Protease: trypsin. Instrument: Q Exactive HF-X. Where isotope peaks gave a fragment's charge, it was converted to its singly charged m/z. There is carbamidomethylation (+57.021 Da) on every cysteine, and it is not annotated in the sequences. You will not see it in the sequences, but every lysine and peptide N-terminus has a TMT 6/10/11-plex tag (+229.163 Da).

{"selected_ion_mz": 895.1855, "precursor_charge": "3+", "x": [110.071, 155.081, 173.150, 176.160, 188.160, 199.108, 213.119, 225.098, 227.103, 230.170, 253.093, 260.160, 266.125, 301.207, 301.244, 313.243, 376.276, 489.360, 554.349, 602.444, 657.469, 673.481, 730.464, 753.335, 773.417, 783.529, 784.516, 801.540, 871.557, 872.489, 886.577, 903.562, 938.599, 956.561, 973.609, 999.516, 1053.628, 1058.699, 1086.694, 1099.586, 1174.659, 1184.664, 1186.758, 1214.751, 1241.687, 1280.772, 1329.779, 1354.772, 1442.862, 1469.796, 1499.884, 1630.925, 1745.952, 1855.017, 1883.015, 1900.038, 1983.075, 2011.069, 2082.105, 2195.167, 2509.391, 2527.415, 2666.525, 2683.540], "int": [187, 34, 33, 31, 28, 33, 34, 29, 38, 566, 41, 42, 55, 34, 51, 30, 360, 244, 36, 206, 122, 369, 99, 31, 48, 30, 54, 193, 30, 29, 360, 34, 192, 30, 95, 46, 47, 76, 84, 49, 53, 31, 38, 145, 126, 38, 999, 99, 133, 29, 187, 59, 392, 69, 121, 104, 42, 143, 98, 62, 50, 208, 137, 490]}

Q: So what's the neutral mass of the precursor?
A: Take the m/z, subtract 1.00728, multiply what remains by 3, and you get 2682.535 Da.

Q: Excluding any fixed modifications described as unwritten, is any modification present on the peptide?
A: No, there is none to report.

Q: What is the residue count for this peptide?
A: It contains 18 residues.

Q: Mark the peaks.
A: {"376.276": "y(1) +K", "489.360": "y(2) +L", "602.444": "y(3) +L", "673.481": "y(4) +A", "801.540": "y(5) +Q", "938.599": "y(6) +H", "1053.628": "y(7) +D", "1184.664": "y(8) +M", "1241.687": "y(9) +G", "1354.772": "y(10) +I", "1469.796": "y(11) +D", "301.207": "b(1) +A", "886.577": "b(4) +KLD", "973.609": "b(5) +S", "1086.694": "b(6) +L", "1214.751": "b(7) +Q", "1329.779": "b(8) +D", "1442.862": "b(9) +I", "1499.884": "b(10) +G", "1630.925": "b(11) +M", "1745.952": "b(12) +D", "1883.015": "b(13) +H", "2011.069": "b(14) +Q", "2082.105": "b(15) +A", "784.516": "y(5)-NH3", "1058.699": "a(6)", "1186.758": "a(7)", "1855.017": "a(13)", "1983.075": "a(14)", "2683.540": "precursor", "225.098": "internal DH-CO", "253.093": "internal DH", "266.125": "internal HQ", "110.071": "immonium H", "230.170": "tag ion"}

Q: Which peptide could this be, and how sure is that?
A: AKLDSLQDIGMDHQALLK (0.99)

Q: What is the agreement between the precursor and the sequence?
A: Theoretical m/z 895.1855; mass error 0.0 ppm.

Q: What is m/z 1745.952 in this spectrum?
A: m/z: 1745.952 | Ion: b(12) | Description: the first 12 residues (AKLDSLQDIGMD), charge 1+

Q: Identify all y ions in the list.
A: y1, y2, y3, y4, y5, y6, y7, y8, y9, y10 and y11.

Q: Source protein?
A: Nucleobindin-2 (NUCB2, P80303), residues 120 to 137.